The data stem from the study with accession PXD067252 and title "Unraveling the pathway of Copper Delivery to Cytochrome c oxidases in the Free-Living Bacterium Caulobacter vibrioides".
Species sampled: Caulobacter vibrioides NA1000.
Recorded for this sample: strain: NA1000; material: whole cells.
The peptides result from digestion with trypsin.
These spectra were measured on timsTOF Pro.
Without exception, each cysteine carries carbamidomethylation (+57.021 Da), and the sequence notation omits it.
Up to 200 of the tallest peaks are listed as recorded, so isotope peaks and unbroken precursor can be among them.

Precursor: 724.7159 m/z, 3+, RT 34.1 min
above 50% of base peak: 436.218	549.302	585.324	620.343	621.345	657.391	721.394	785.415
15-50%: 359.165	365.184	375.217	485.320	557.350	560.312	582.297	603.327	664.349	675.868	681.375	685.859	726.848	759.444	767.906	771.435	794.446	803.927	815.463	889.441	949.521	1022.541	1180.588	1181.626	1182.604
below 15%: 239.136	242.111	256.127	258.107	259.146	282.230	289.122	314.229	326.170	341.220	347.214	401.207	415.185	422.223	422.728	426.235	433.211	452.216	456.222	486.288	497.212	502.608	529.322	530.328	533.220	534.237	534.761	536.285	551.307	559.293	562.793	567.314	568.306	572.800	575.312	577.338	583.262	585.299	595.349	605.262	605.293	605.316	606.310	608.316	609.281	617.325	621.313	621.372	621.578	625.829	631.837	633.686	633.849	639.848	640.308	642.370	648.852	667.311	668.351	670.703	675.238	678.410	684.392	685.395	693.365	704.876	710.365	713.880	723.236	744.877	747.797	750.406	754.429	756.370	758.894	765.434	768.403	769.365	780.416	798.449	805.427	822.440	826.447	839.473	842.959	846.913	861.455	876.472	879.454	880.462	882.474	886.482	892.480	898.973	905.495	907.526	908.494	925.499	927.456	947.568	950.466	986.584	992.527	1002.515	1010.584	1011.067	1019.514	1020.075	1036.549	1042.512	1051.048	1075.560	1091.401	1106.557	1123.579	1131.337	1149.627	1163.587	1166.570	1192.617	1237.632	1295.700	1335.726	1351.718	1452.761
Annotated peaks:
- y6+, 620.343
- y4+, 436.218
- y6+ 13C, 621.345
- y7-CH4SO+, 657.391
- y5+, 549.302
- y17-H2O++, 785.415
- y7+, 721.394
- b6+, 585.324
- y9-CH4SO+, 815.463
- y3+, 365.184
- b17-H2O++, 767.906
- y20-NH3++, 949.521
- y21++, 1022.541
- b15++, 675.868
- b13+, 1180.588
- y6-NH3+, 603.327
- y9+, 879.454
- y9+ 13C, 880.462
- y8+, 822.440
- b3+, 258.107
- y16++, 744.877
- y22++, 1051.048
- y13+, 1237.632
- b17-H2O++ 13C, 768.403
- y10+, 992.527
- y19-NH3++, 898.973
- y9-H2O+, 861.455
- b7+, 684.392
- b11+, 1036.549
- b12+, 1123.579
- b7+ 13C, 685.395
- b6-H2O+, 567.314
Candidates, best first:
#1 AGETLLVHGGTSGIGTTAIAM[+15.9949]AK, probability 0.99
Chemical formula: C92H158N26O32S
Monoisotopic mass: 2171.1256 Da
Mass error: +0.1 ppm
Protein's organism: Caulobacter vibrioides
Neutral mass: 2171.126 Da